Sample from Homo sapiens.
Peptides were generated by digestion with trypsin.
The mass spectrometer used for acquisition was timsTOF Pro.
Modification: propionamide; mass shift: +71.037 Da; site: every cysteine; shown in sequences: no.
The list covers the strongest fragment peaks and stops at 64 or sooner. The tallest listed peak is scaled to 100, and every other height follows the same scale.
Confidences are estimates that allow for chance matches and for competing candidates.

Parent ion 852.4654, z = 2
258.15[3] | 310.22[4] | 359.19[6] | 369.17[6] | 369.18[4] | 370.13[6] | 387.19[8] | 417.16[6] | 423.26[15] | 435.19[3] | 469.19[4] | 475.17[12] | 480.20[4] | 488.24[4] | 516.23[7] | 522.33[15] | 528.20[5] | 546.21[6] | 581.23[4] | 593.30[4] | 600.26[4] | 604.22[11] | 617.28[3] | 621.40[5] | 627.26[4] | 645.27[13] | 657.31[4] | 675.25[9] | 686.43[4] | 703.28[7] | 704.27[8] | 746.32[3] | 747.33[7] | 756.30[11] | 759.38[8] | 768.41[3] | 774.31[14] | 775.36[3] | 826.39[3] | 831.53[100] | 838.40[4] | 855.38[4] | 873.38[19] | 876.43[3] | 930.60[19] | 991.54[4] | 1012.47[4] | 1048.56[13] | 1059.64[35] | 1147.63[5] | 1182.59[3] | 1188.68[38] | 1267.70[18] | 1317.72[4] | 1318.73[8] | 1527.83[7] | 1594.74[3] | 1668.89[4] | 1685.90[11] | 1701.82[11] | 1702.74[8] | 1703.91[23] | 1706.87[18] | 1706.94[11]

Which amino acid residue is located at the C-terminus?
Lysine (K)

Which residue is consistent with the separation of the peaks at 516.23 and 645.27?
The spacing of 129.04 matches glutamate (E), whose residue mass is 129.04.

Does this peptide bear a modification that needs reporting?
No, nothing to report.

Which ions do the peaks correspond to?
423.26 y3, 522.33 y4, 621.40 y5, 831.53 y7, 930.60 y8, 1059.64 y9, 1188.68 y10, 1317.72 y11, 258.15 b3, 387.19 b4, 516.23 b5, 645.27 b6, 774.31 b7, 873.38 b8, 1182.59 b11, 369.17 b4-H2O, 627.26 b6-H2O, 756.30 b7-H2O, 855.38 b8-H2O, 359.19 a4, 488.24 a5, 617.28 a6, 746.32 a7, 1703.91 parent, 417.16 internal ASEE, 475.17 internal SEEE

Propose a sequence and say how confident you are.
- VASEEEEVPLVVYLK 0.99

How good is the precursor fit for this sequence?
Using the theoretical m/z of 852.4587, one obtains an error of +7.8 ppm.

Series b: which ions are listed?
b3, b4, b5, b6, b7, b8 and b11.